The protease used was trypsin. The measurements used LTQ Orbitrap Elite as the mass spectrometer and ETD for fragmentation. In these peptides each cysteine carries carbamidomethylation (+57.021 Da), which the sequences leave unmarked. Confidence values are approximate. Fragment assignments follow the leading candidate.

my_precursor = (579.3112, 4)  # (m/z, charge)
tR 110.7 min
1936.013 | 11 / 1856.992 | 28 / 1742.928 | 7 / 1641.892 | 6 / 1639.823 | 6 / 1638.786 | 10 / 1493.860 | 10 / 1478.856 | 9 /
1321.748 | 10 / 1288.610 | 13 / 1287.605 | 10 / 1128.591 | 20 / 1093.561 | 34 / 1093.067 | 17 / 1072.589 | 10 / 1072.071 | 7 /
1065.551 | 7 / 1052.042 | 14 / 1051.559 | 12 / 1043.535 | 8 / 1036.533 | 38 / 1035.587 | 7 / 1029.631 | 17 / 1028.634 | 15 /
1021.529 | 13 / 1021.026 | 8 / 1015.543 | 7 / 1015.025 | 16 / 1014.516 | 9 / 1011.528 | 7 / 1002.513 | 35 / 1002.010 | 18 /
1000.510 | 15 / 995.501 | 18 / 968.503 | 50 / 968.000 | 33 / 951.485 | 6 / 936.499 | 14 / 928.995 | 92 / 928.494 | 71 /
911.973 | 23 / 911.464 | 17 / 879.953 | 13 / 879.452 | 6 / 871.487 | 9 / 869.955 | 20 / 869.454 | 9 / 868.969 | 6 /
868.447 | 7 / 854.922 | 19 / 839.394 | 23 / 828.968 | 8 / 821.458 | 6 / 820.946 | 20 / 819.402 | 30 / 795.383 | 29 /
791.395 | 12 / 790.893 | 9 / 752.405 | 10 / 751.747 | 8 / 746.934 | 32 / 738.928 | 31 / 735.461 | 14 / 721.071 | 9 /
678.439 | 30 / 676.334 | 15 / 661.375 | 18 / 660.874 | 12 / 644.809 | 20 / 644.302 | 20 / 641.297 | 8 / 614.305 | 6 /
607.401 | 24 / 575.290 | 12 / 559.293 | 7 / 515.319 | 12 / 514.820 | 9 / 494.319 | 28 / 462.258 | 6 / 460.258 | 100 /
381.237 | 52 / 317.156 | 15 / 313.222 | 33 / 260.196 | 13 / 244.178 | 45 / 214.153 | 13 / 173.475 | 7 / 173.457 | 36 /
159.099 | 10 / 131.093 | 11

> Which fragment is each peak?
z1 = 131.093; c2 = 214.153; z2 = 244.178; y2 = 260.196; c3 = 313.222; z3 = 381.237; c4 = 460.258; z4 = 494.319; z10 2+ = 514.820; c5 = 575.290; z5 = 607.401; c10 2+ = 644.302; c10 2+ 13C = 644.809; z12 2+ = 660.874; z12 2+ 13C = 661.375; c6 = 676.334; z6 = 678.439; z7 = 735.461; z13 2+ = 738.928; c13 2+ = 790.893; c13 2+ 13C = 791.395; c14 2+ = 819.402; c7 = 839.394; c15 2+ = 854.922; c16 2+ = 911.464; c16 2+ 13C = 911.973; z16 2+ = 928.494; z16 2+ 13C = 928.995; c17 2+ = 968.000; c17 2+ 13C = 968.503; c8 = 995.501; z17 2+ = 1002.010; z17 2+ 13C = 1002.513; z10 = 1028.634; z10 13C = 1029.631; c18 2+ = 1036.533; z18 2+ = 1051.559; c19 2+ = 1093.067; c19 2+ 13C = 1093.561; c10 = 1287.605; c10 13C = 1288.610; z12+H = 1321.748; z16+H = 1856.992

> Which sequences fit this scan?
#1 VPVM[+15.9949]DTYRYEVPPGALLHLK	0.99

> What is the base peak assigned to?
m/z: 460.258 | Ion: c4 | Description: the first 4 residues (VPVM), charge 1+